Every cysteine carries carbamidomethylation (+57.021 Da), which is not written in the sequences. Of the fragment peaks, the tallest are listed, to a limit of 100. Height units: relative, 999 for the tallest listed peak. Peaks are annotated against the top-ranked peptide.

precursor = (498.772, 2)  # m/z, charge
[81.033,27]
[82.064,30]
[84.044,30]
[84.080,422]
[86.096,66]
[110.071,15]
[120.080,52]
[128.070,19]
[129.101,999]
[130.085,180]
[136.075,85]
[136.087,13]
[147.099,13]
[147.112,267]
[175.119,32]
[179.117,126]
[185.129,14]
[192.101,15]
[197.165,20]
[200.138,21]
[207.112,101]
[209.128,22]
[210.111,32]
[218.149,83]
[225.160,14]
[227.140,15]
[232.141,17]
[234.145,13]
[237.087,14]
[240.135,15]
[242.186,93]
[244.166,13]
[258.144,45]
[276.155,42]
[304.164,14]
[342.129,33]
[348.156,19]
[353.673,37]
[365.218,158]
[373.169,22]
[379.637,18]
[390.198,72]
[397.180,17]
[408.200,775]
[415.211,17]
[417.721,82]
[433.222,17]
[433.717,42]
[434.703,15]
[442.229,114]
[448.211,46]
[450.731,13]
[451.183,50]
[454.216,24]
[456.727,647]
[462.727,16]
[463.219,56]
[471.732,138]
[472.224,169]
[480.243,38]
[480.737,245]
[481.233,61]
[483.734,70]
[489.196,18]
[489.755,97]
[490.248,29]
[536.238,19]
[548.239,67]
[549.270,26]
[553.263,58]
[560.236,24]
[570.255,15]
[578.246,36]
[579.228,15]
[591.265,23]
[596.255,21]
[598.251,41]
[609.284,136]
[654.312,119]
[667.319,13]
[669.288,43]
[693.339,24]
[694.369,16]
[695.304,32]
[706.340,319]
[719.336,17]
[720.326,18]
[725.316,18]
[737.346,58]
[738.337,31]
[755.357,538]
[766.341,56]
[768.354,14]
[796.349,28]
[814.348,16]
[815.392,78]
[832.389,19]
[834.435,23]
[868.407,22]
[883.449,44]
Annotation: y1 +K 147.112 | y2 +E 276.155 | y3 +N 390.198 | y4 +Y 553.263 | y5 +T 654.312 | y6 +T 755.357 | y7 +K 883.449 | y7^2 442.229 | b2 +LK 242.186 | y1-H2O 129.101 | y1-NH3 130.085 | y2-H2O 258.144 | y3-NH3 373.169 | y4-NH3 536.238 | y6-H2O 737.346 | y7-H2O^2 433.222 | y7-NH3^2 433.717 | b2-NH3 225.160 | E-H2O immonium 84.044 | K-NH3 immonium 84.080 | L/I immonium 86.096 | Y immonium 136.075
Putative peptide: LKTTYNEK
Confidence: 99%
Modified residues: none
Formula: C44H73N11O15
Monoisotopic mass: 995.5288 Da
Matched intensity: 41%
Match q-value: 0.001
Precursor neutral mass: 995.529 Da
Residues the ladder does not order: none

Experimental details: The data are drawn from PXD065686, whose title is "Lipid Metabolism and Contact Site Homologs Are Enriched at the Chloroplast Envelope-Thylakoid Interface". The sample derives from Lathyrus oleraceus. Sample details: material: chloroplast membrane fraction; extract: sucrose gradient membrane fraction, in-gel tryptic digest. The digestion used trypsin. The data come from Orbitrap Eclipse.